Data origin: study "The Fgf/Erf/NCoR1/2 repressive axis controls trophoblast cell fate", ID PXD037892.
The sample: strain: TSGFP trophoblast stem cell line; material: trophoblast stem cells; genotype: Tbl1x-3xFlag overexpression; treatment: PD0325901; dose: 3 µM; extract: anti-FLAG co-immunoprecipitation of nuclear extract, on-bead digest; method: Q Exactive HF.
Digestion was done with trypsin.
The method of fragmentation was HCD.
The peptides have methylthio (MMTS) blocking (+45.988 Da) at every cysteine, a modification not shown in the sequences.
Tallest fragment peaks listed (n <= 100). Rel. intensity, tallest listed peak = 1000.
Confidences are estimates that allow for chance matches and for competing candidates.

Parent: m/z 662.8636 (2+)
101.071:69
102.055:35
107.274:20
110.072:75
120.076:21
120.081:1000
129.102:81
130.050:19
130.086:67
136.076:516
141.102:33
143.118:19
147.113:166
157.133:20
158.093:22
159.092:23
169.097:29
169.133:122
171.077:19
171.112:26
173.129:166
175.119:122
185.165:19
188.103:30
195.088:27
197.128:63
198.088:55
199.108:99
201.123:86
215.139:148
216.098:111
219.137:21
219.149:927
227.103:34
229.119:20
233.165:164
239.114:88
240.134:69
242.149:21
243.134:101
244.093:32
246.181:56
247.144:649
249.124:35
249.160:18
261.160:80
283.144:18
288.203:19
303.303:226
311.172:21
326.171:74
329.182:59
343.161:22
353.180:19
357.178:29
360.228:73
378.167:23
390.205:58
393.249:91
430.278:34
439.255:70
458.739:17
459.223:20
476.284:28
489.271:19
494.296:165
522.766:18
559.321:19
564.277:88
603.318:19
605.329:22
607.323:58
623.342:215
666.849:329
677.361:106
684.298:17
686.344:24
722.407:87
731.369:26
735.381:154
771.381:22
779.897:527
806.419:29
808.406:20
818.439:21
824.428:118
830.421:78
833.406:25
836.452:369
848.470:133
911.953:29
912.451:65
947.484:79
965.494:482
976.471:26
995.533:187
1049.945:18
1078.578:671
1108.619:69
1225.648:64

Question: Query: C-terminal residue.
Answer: K, that is, lysine.

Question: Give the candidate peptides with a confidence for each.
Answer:
  VFLENVETFVK, almost certain

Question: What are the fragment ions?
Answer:
- 102.055: imm. E
- 120.081: imm. F
- 129.102: y1-18
- 130.086: y1-17
- 147.113: y1
- 201.123: VE-28 internal
- 215.139: LE-28 internal
- 216.098: EN-28 internal
- 219.149: a2
- 229.119: VE internal
- 233.165: FL-28 internal
- 243.134: LE internal
- 244.093: EN internal
- 246.181: y2
- 247.144: b2
- 249.124: TF internal
- 261.160: FL internal
- 343.161: ENV internal
- 357.178: LEN internal
- 360.228: b3
- 378.167: ETF internal
- 390.205: FLE internal
- 393.249: y3
- 476.284: y4-18
- 489.271: b4
- 494.296: y4
- 603.318: b5
- 605.329: y5-18
- 623.342: y5
- 722.407: y6
- 818.439: y7-18
- 836.452: y7
- 947.484: y8-18
- 965.494: y8
- 1078.578: y9
- 1225.648: y10

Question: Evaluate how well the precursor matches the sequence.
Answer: Since the calculated m/z is 662.8610, the error works out to +3.9 ppm.

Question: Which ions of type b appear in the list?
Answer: b2, b3, b4 and b5.